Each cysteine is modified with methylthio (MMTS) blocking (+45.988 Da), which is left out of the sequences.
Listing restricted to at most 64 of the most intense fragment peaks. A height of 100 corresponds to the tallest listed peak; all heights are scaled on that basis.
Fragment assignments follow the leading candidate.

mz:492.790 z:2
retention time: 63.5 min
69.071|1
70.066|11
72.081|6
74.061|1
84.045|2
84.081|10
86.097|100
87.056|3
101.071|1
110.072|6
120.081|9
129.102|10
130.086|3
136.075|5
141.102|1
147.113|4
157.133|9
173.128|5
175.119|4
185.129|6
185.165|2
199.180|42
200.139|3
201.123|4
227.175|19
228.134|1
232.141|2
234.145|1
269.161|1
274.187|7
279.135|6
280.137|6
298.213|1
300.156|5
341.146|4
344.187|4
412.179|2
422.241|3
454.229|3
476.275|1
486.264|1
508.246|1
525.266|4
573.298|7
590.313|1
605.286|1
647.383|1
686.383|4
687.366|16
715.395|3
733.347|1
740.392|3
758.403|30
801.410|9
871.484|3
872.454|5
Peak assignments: 147.113: y1 +K | 234.145: y2 +S | 476.275: y4 +EL | 590.313: y5 +N | 687.366: y6 +P | 344.187: y6++ | 758.403: y7 +A | 871.484: y8 +I | 227.175: b2 +II | 298.213: b3 +A | 129.102: y1-H2O | 130.086: y1-NH3 | 740.392: y7-H2O | 199.180: a2 | 157.133: internal IA-CO | 173.128: internal LS-CO | 185.129: internal IA | 201.123: internal LS | 341.146: internal PNE | 412.179: internal APNE | 454.229: internal PNEL | 70.066: P immonium | 84.045: E-H2O immonium | 84.081: K-NH3 immonium | 86.097: L/I immonium | 87.056: N immonium
Peptide call: IIAPNELSK
Probability: 99%
PTMs: none
Molecular formula: C44H77N11O14
Theoretical neutral mass: 983.5651 Da
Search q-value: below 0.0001
Protein's organism: Saccharomyces cerevisiae
Neutral mass: 983.565 Da
Residues whose order the peaks leave open: E6-L7

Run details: The sample derives from Saccharomyces cerevisiae. Sample details: material: whole cell lysate, affinity pulldown eluate; medium: YPD; time: mid-exponential phase. Proteolytic enzyme: trypsin. The measurements were made on Q Exactive.